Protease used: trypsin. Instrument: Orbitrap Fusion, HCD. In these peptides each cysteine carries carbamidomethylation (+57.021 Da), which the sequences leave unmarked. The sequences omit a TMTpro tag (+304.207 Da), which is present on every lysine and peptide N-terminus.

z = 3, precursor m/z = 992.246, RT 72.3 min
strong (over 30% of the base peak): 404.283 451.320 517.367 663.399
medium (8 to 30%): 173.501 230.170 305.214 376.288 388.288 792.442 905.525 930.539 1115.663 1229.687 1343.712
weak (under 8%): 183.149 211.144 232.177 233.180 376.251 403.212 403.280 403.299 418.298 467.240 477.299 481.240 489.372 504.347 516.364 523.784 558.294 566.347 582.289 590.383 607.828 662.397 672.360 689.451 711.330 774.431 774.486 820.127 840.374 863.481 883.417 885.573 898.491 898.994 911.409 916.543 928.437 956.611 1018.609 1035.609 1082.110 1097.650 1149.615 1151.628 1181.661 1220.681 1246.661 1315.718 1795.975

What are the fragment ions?
  451.320 y_1 +K
  566.347 y_2 +D
  663.399 y_3 +P
  792.442 y_4 +E
  905.525 y_5 +L
  1018.609 y_6 +I
  1115.663 y_7 +P
  774.486 y_8++ +K
  1082.110 y_14++
  1229.687 y_17++ +PPT
  820.127 y_17+++
  404.283 b_1 +V
  517.367 b_2 +I
  930.539 b_12++
  1035.609 b_14++ +PI
  774.431 y_4-H2O
  1097.650 y_7-H2O
  1220.681 y_17-H2O++
  376.288 a_1
  489.372 a_2
  183.149 int IP-CO
  211.144 int IP
  481.240 int PPTGQ
  504.347 int AK
  582.289 int PPTGQT
  305.214 intact tag

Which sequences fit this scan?
VIPPTGQTEEAKPILEPDK
Estimated probability: 99%
Other candidates: -